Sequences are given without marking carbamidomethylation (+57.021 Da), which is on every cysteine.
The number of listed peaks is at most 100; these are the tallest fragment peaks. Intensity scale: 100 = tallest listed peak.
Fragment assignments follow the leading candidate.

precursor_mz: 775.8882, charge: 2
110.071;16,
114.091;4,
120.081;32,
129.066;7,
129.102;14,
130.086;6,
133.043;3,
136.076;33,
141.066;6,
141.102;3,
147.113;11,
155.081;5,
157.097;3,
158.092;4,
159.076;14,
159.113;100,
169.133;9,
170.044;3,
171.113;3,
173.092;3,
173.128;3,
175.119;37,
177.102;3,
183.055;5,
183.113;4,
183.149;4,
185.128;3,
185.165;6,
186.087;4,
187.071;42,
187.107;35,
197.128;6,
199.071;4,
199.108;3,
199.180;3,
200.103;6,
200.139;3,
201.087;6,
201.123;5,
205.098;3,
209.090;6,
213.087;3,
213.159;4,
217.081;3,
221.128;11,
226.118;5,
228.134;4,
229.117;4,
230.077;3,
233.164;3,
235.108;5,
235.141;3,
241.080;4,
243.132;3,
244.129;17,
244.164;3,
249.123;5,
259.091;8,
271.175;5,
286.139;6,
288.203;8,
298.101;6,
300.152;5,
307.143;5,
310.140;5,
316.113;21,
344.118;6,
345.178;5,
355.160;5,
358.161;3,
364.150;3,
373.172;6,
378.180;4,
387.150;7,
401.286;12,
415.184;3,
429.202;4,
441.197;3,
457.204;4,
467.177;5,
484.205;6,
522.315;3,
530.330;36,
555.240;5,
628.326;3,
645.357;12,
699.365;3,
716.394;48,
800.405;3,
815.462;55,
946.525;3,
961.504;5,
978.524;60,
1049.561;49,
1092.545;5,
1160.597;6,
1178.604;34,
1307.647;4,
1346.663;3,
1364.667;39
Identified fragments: y1 +R = 175.12 | y2 +L = 288.20 | y3 +L = 401.29 | y4 +E = 530.33 | y5 +D = 645.36 | y6 +A = 716.39 | y7 +V = 815.46 | y8 +Y = 978.52 | y9 +A = 1049.56 | y10 +E = 1178.60 | y11 +E = 1307.65 | y12 +G = 1364.67 | b2 +SV = 187.11 | b3 +G = 244.13 | b4 +E = 373.17 | y1-NH3 = 158.09 | y2-NH3 = 271.18 | y5-NH3 = 628.33 | y6-NH3 = 699.37 | y8-NH3 = 961.50 | y10-H2O = 1160.60 | y12-H2O = 1346.66 | b3-H2O = 226.12 | b4-H2O = 355.16 | b5-H2O = 484.21 | b6-H2O = 555.24 | a2 = 159.11 | a4 = 345.18 | int. VG-CO = 129.10 | int. VG = 157.10 | int. GE-CO = 159.08 | int. VA = 171.11 | int. EA-CO = 173.09 | int. GE = 187.07 | int. EA = 201.09 | int. AY = 235.11 | int. EE-H2O = 241.08 | int. EL = 243.13 | int. EE = 259.09 | int. VGE = 286.14 | int. GEE-H2O = 298.10 | int. GEE = 316.11 | int. DEL = 358.16 | int. EAY = 364.15 | int. GEEA = 387.15 | int. VGEE = 415.18 | imm Y = 136.08
Proposed peptide: SVGEEAYVADELLR 99%
Modified residues: none
Elemental formula: C67H107N17O25
Monoisotopic mass: 1549.7624 Da
Error: -0.4 ppm
Matched intensity: 74%
Cleavages seen: 12 of 13
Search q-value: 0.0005
Peptide ends: one end was not made by the enzyme

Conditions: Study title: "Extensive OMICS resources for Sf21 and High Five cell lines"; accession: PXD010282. The study's record names Spodoptera frugiperda and Trichoplusia ni. Proteolysis: trypsin. Note that fragments of known charge are reported as if singly charged.